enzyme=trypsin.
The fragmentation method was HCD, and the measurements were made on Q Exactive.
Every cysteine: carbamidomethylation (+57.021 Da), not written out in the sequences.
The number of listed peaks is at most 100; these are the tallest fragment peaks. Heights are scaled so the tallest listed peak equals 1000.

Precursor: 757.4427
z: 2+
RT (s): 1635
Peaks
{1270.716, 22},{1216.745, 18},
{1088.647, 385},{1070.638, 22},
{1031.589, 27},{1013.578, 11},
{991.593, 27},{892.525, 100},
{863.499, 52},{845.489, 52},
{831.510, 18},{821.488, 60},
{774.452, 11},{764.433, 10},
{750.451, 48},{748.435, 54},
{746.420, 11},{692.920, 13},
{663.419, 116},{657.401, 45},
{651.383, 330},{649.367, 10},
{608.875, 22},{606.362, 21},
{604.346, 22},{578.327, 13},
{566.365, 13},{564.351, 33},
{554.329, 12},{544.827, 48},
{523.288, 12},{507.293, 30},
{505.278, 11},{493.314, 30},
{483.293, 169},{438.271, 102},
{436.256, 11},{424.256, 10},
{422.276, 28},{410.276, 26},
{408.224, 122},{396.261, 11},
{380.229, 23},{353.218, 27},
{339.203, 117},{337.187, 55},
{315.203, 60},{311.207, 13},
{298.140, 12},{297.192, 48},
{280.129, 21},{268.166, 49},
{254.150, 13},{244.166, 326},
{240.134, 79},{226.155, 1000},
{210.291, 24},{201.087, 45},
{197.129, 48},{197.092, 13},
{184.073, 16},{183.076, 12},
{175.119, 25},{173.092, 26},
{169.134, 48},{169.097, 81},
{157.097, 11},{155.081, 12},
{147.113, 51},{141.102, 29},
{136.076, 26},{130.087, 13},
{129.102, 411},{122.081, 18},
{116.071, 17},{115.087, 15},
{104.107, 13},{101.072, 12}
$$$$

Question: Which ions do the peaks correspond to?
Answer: y1 +K 147.11, y2 +P 244.17, y3 +A 315.20, y5 +PA 483.29, y6 +A 554.33, y7 +P 651.38, y8 +V 750.45, y9 +A 821.49, y10 +A 892.53, y11 +V 991.59, y12 +P 1088.65, y12²⁺ 544.83, y13 +K 1216.75, y13²⁺ 608.88, y14²⁺ +P 657.40, y15²⁺ +A 692.92, b2 +EA 201.09, b3 +P 298.14, b5 +KP 523.29, b8 +VAA 764.43, b9 +V 863.50, b11 +PA 1031.59, b14 +PAA 1270.72, y1-H2O 129.10, y1-NH3 130.09, y2-H2O 226.16, y3-H2O 297.19, b2-H2O 183.08, b3-H2O 280.13, b4-H2O 408.22, b5-H2O 505.28, b6-H2O 604.35, b8-H2O 746.42, b9-H2O 845.49, b11-H2O 1013.58, b11-H2O²⁺ 507.29, a2 173.09, precursor-H2O²⁺ 748.44, int. AP-CO 141.10, int. AP 169.10, int. PV-CO 169.13, int. PV 197.13, int. APA 240.13, int. PVA 268.17, int. PAPA 337.19, int. PVAA 339.20, int. KPVA 396.26, int. PKPV 422.28, int. PVAAV 438.27, int. PKPVA 493.31, int. PKPVAA 564.35

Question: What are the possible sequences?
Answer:
- EAPKPVAAVPAPAAPK | 99%

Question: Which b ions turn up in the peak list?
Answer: b2, b3, b5, b8, b9, b11 and b14.

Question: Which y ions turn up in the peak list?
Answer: y1, y2, y3, y5, y6, y7, y8, y9, y10, y11, y12, y13, y14 and y15.